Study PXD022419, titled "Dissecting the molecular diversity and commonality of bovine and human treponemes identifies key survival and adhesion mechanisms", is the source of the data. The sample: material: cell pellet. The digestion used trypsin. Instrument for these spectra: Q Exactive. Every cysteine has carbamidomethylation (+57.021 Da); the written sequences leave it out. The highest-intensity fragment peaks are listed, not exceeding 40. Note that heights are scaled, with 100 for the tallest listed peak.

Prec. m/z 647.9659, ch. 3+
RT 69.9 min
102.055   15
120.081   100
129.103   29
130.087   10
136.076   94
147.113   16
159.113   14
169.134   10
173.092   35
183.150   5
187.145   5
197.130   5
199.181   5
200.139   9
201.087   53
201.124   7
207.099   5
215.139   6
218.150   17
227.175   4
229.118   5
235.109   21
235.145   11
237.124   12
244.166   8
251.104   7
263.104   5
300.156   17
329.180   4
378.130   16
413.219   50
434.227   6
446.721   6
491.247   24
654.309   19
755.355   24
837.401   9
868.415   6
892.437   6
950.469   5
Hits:
#1 AEVYSFDDFLTYGSEAK (firm)
Modifications: none
Formula: C89H124N18O31
Calculated monoisotopic mass: 1940.8680 Da
Bond coverage: 8 of 16
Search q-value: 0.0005
What each peak is: 147.113 = y1 | 218.150 = y2 | 434.227 = y4 | 491.247 = y5 | 654.309 = y6 | 755.355 = y7 | 201.087 = b2 | 300.156 = b3 | 129.103 = y1-H2O | 130.087 = y1-NH3 | 200.139 = y2-H2O | 201.124 = y2-NH3 | 329.180 = y3-H2O | 237.124 = y5-H2O++ | 173.092 = a2 | 187.145 = int. LT-CO | 197.130 = int. LT-H2O | 215.139 = int. LT | 229.118 = int. EV | 235.109 = int. SF | 251.104 = int. YS | 263.104 = int. FD | 378.130 = int. FDD | 102.055 = immonium E | 120.081 = immonium F | 136.076 = immonium Y